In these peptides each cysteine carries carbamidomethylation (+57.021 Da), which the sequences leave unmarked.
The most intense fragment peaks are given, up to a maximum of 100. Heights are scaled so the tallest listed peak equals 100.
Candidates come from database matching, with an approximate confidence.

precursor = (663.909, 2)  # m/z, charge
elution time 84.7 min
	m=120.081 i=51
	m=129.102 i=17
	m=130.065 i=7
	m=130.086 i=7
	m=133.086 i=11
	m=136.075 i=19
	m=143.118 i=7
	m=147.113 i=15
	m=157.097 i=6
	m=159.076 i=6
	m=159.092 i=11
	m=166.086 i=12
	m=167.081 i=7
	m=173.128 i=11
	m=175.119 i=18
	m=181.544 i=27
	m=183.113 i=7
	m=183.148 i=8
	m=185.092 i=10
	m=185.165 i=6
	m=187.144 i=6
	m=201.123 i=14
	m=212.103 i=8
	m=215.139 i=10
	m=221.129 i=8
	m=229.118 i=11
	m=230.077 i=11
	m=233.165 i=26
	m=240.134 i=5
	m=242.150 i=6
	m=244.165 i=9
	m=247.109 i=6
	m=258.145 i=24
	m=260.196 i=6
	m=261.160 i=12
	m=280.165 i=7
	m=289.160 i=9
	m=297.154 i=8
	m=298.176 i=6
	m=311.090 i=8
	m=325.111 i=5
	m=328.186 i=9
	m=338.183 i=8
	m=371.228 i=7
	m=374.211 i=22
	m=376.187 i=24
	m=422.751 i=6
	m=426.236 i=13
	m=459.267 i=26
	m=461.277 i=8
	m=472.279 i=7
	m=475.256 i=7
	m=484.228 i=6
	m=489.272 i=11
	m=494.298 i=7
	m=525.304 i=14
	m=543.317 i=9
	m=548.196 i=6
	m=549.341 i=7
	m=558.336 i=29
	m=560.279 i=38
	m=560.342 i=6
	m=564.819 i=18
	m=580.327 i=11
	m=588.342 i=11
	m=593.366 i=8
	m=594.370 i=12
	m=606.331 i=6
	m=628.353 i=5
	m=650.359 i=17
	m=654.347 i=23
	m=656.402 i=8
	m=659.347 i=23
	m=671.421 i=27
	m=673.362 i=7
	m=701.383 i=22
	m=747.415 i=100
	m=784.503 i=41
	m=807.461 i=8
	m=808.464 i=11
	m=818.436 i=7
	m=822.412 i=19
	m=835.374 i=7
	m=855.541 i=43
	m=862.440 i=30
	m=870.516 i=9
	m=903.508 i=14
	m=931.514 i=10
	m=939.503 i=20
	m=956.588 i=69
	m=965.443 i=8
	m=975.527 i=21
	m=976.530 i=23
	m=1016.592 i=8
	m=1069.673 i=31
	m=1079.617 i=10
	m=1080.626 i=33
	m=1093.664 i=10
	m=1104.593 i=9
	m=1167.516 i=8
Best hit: SAVLTALIVGLGGR
Confidence: 99%
Modifications: none
Taxon: Homo sapiens
Measured neutral mass: 1325.803 Da
Peak identities: b2 (159.08), y1 (175.12), b3-H2O (240.13), b3 (258.15), y3 (289.16), b4 (371.23), y5 (459.27), b5 (472.28), b6-H2O (525.30), b6 (543.32), y6 (558.34), b7 (656.40), y7 (671.42), y8 (784.50), y9 (855.54), y10 (956.59), y11 (1069.67)

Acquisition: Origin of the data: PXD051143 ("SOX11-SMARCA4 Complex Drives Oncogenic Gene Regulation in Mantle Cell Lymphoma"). The analysed material came from Homo sapiens. The sample: strain: JVM2; material: nuclear protein extract; genotype: BioID2 only (control); treatment: doxycycline 0.1 ug/mL and biotin 50 uM; time: 24 h; extract: streptavidin pull-down of biotinylated proteins. Digestion protease: trypsin. Fragmentation was carried out by HCD, with Orbitrap Fusion Lumos as the instrument.